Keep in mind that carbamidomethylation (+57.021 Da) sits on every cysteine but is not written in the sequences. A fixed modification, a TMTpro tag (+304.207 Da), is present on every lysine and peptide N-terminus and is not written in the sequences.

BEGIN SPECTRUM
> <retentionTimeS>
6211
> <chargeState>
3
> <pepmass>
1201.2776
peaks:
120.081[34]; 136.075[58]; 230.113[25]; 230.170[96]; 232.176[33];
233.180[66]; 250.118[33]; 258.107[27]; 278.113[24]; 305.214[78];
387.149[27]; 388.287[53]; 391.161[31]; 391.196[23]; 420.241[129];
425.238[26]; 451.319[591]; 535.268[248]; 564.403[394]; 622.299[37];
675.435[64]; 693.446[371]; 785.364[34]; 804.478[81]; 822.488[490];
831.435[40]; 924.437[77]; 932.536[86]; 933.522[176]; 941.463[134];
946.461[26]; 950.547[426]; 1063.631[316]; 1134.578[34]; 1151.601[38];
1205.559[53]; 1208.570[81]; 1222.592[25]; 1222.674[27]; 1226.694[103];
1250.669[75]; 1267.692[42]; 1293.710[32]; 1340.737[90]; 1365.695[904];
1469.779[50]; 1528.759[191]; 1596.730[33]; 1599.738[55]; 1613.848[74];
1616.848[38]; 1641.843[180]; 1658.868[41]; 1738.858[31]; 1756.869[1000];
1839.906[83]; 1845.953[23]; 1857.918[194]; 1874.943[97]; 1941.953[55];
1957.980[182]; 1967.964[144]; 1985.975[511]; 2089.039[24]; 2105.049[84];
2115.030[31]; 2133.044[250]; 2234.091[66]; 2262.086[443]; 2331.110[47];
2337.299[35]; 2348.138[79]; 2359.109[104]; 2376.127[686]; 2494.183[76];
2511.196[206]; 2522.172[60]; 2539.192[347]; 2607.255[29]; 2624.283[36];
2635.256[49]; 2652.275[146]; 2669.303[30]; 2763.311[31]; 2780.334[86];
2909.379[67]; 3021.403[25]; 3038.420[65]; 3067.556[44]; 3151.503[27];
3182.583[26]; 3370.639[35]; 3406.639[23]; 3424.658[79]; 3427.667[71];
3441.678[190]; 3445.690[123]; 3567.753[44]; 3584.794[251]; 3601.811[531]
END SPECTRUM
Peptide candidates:
1. DDSYRPIVDYIDTQFENYLQEELK - 99%
Modified residues: only the fixed ones
Calculated monoisotopic mass: 3600.8121 Da
Intensity explained: 86%
From protein: Septin-8 (Septin8, B0BNF1)
Residues: 114-137
Species: Rattus norvegicus
Annotated peaks:
120.081 → imm F
136.075 → imm Y
230.113 → internal-TQ
250.118 → internal-NY-CO
258.107 → internal-QE
278.113 → internal-NY
305.214 → whole tag
387.149 → internal-QEE
391.161 → internal-FEN
391.196 → internal-NYL
420.241 → b1
425.238 → internal-PIVD
451.319 → y1
535.268 → b2
564.403 → y2
622.299 → b3
675.435 → y3-H2O
693.446 → y3
785.364 → b4
804.478 → y4-H2O
822.488 → y4
924.437 → b5-NH3
932.536 → y5-H2O
933.522 → y5-NH3
941.463 → b5
950.547 → y5
1063.631 → y6
1134.578 → b7-NH3
1151.601 → b7
1222.674 → a8
1226.694 → y7
1250.669 → b8
1340.737 → y8
1365.695 → b9
1469.779 → y9
1528.759 → b10
1613.848 → a11
1616.848 → y10
1641.843 → b11
1738.858 → b12-H2O
1756.869 → b12
1839.906 → b13-H2O
1845.953 → y12
1857.918 → b13
1957.980 → a14
1967.964 → b14-H2O
1985.975 → b14
2105.049 → a15
2115.030 → b15-H2O
2133.044 → b15
2234.091 → a16
2262.086 → b16
2348.138 → a17
2359.109 → b17-NH3
2376.127 → b17
2511.196 → a18
2522.172 → b18-NH3
2539.192 → b18
2624.283 → a19
2635.256 → b19-NH3
2652.275 → b19
2763.311 → b20-NH3
2780.334 → b20
2909.379 → b21
3021.403 → b22-NH3
3038.420 → b22
3067.556 → y22
3151.503 → b23
3182.583 → y23
3601.811 → precursor

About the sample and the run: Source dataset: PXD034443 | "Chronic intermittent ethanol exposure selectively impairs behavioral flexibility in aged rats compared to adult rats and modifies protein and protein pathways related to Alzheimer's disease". Source organism: Rattus norvegicus. The sample: material: hippocampus; time: aged (70 weeks old at start); tmt mix: ethanol gavage and water gavage rats; fraction: 19. The proteins underwent trypsin digestion. Tandem mass spectra were obtained on Q Exactive HF.